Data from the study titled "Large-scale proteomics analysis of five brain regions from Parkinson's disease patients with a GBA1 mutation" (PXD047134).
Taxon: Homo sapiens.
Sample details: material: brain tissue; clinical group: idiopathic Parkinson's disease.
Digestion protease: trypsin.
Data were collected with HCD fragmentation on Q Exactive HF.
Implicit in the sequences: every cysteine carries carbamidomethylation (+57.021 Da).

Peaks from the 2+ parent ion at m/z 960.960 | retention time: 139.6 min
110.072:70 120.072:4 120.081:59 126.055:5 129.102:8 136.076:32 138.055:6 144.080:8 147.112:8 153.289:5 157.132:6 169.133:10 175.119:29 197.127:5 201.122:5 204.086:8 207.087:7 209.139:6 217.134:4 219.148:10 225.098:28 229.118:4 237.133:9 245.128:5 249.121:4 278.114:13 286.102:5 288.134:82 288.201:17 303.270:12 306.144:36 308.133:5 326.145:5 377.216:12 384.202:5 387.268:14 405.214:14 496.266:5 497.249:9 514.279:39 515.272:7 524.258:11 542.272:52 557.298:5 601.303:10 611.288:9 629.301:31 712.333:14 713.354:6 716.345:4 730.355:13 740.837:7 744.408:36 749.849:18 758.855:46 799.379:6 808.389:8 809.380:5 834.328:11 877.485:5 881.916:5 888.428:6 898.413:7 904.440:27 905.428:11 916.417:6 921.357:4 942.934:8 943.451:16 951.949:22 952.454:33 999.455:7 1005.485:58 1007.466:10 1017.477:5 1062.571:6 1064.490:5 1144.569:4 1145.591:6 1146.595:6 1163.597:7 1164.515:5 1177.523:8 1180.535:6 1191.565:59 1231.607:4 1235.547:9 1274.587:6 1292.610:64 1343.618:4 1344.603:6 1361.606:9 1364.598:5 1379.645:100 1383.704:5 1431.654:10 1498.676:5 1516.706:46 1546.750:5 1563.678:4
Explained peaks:
y11: 1379.645
b3-H2O: 288.134
imm H: 110.072
y10: 1292.610
imm F: 120.081
y9: 1191.565
y8: 1005.485
b5: 542.272
y12^2: 758.855
y12: 1516.706
a5: 514.279
b3: 306.144
y6: 744.408
parent-NH3^2: 952.454
b6: 629.301
y1: 175.119
int. HS: 225.098
y7: 904.440
parent-H2O^2: 951.949
y12-H2O^2: 749.849
y2: 288.201
y3: 387.268
b7-H2O: 712.333
b4: 405.214
b7: 730.355
a4: 377.216
b5-H2O: 524.258
b6-H2O: 611.288
int. VH: 237.133
y13^2: 808.389
int. HS-H2O: 207.087
b8-H2O: 898.413
y13-H2O^2: 799.379
int. VH-CO: 209.139
int. FVH: 384.202
int. HST: 326.145
int. EV-CO: 201.122
y14^2: 881.916
b9: 1017.477
int. HST-H2O: 308.133
int. EV: 229.118
Proposed sequence: GTFVHSTWTCPMEVLR
P(correct): 0.99
Molecular formula: C85H129N23O24S2
Theoretical neutral mass: 1919.9022 Da
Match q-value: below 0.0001
From protein: Guanine deaminase (GDA, Q9Y2T3)
Neutral mass: 1919.905 Da
Residues the ladder does not order: G1-T2, P11-E13